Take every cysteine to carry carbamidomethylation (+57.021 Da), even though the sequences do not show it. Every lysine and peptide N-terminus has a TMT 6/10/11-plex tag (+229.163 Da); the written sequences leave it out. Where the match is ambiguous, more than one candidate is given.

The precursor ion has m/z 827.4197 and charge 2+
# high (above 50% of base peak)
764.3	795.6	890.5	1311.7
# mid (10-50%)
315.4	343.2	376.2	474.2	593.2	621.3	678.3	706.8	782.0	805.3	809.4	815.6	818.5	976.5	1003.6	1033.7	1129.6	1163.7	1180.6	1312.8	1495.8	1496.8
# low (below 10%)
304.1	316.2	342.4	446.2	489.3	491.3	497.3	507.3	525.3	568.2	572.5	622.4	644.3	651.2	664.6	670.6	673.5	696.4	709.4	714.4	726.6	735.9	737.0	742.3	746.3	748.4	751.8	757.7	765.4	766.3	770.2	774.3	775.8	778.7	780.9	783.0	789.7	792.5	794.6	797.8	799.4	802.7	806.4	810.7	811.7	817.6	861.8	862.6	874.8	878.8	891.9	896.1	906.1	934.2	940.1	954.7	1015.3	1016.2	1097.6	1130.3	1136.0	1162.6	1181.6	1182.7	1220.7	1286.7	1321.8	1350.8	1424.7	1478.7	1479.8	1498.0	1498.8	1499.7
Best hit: IMFGPDICGTGTR
Assignment confidence: high
Other possibilities: none
Modified residues: only the fixed ones | Chemical formula: C68[13C]4H117N18[15N]O21S2 | Precursor mass error: +1.9 ppm | Explained intensity: 48% | Bond coverage: 9 of 12 | Observed mass: 1652.825 Da | Termini: one end was not made by the enzyme | Residues the ladder does not order: P5-D6, G11-R13
Peak labels: 764.3 -> y7, 890.5 -> b6, 1311.7 -> y12, 1033.7 -> y10, 1180.6 -> y11, 818.5 -> precursor-H2O++, 474.2 -> b2, 343.2 -> b1, 621.3 -> b3, 976.5 -> y9, 678.3 -> b4, 315.4 -> a1, 1163.7 -> b8, 1003.6 -> b7, 1312.8 -> y12 isotope, 765.4 -> y7 isotope, 651.2 -> y6, 1181.6 -> y11 isotope, 622.4 -> b3 isotope, 491.3 -> y5, 1220.7 -> b9, 746.3 -> y7-H2O, 1321.8 -> b10, 1162.6 -> y11-H2O

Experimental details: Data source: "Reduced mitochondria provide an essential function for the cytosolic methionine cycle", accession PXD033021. Sample origin: Paratrimastix pyriformis. Sample details: material: cells; tmt channels: differential centrifugation subcellular fractions (LOPIT). Proteolysis was carried out with trypsin. Tandem mass spectra were obtained on Orbitrap Fusion by means of CID fragmentation. Fragments were measured at unit resolution, so match them within 0.5 m/z.